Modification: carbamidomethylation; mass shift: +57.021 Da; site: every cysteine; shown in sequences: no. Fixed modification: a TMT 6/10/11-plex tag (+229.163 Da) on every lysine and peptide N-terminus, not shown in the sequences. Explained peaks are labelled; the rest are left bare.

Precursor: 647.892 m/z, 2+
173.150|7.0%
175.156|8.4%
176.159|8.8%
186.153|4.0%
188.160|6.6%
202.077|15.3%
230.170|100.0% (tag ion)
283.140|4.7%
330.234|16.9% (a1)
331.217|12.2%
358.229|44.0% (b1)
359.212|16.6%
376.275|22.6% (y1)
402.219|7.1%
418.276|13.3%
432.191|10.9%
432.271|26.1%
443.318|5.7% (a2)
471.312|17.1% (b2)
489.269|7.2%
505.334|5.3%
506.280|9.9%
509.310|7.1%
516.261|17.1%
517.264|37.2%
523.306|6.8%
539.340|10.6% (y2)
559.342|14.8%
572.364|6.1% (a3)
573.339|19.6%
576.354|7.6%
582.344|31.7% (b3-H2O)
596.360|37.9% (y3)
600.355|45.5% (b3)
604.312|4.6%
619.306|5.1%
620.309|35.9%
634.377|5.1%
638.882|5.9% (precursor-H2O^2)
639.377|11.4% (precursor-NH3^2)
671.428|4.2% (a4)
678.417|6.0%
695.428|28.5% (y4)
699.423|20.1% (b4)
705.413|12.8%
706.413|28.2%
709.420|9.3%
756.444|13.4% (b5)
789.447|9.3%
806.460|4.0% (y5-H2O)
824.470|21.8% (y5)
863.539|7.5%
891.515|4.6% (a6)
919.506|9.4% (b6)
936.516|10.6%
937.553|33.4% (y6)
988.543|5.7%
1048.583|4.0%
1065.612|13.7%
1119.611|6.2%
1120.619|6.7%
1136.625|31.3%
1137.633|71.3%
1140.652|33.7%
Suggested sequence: QLEVGYK, high
Mods: only the fixed ones; Molecular formula: C54[13C]8H101N11[15N]2O16; Calculated monoisotopic mass: 1293.7698 Da; Neutral mass: 1293.769 Da; Order not fixed by the main ion series: none

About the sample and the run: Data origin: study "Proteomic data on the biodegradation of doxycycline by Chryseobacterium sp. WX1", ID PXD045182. The sample comes from Chryseobacterium sp. P567. Sample conditions: strain: WX1; material: cells; time: 24 h; medium: doxycycline degradation medium. Digestion protease: trypsin. Acquisition: HCD on Orbitrap Exploris 480.